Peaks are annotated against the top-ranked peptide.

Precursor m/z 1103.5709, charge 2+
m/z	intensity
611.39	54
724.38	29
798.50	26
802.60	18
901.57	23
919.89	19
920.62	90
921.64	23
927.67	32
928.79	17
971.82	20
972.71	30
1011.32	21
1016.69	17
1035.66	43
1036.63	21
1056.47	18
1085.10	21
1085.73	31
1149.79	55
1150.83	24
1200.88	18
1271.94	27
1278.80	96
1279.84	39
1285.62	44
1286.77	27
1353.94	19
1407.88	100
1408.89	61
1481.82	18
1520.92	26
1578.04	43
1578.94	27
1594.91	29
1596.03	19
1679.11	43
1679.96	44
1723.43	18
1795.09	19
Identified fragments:
y(5)	611.39
y(6) +I	724.38
y(8) +PV	920.62
y(9) +D	1035.66
y(15)	1679.96
b(8)	798.50
b(9) +E	927.67
b(10) +E	1056.47
b(17)	1795.09
y(8) isotope	921.64
b(9) isotope	928.79
y(9) isotope	1036.63
Match: AIQDVTGLEEDDPVIQAWAK(+8)
Match probability: 0.90
Modifications: a heavy SILAC label on K20; Chemical formula: C91[13C]6H152N22[15N]2O34; Theoretical neutral mass: 2205.1045 Da; Matched intensity: 31%; Bonds covered: 9 of 19; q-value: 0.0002; Measured neutral mass: 2205.127 Da

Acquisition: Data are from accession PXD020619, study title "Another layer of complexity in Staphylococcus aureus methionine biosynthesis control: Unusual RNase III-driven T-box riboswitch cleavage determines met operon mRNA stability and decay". Derived from Staphylococcus aureus subsp. aureus str. Newman. Protein digestion was performed with trypsin. Fragmentation was carried out by CID. Expect fragment mass errors of up to 0.5 m/z.